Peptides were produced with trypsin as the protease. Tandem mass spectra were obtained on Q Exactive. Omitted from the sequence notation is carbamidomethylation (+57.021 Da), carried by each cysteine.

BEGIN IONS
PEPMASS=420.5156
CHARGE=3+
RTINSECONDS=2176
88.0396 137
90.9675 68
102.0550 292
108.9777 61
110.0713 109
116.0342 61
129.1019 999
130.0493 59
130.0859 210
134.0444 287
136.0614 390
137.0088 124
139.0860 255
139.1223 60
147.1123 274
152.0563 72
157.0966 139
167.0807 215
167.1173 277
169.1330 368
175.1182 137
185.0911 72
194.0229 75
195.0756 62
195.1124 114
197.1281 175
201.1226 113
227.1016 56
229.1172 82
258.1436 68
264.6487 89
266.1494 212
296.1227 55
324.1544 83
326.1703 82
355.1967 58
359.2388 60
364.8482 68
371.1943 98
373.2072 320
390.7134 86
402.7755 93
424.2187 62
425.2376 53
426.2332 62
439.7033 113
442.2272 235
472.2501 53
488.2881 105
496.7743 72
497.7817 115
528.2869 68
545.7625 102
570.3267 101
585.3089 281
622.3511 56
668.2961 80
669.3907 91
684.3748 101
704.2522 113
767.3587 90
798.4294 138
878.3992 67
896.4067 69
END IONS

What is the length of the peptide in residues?
A total of 10 residues.

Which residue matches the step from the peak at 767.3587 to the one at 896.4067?
The step is 129.0480; glutamate (E) has residue mass 129.0426 and matches it.

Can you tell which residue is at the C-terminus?
K (lysine).

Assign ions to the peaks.
y1 +K = 147.1123 | y3 +PE = 373.2072 | y5 +KS[Phospho] = 668.2961 | y6 +V = 767.3587 | y7 +E = 896.4067 | y9³⁺ +PV = 364.8482 | y1-H2O = 129.1019 | y1-NH3 = 130.0859 | y2-H2O = 258.1436 | y3-H2O = 355.1967 | y4-H3PO4 = 442.2272 | y5-H3PO4 = 570.3267 | y6-H3PO4 = 669.3907 | y7-H3PO4 = 798.4294 | y7-H2O = 878.3992 | y7-H2O²⁺ = 439.7033 | y9-H3PO4²⁺ = 497.7817 | b2-H3PO4 = 167.0807 | b3-H3PO4 = 266.1494 | b6-H3PO4 = 622.3511 | internal PVE = 326.1703 | internal PVEV = 425.2376 | imm E = 102.0550

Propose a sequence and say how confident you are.
- S[Phospho]PVEVKS[Phospho]PEK, high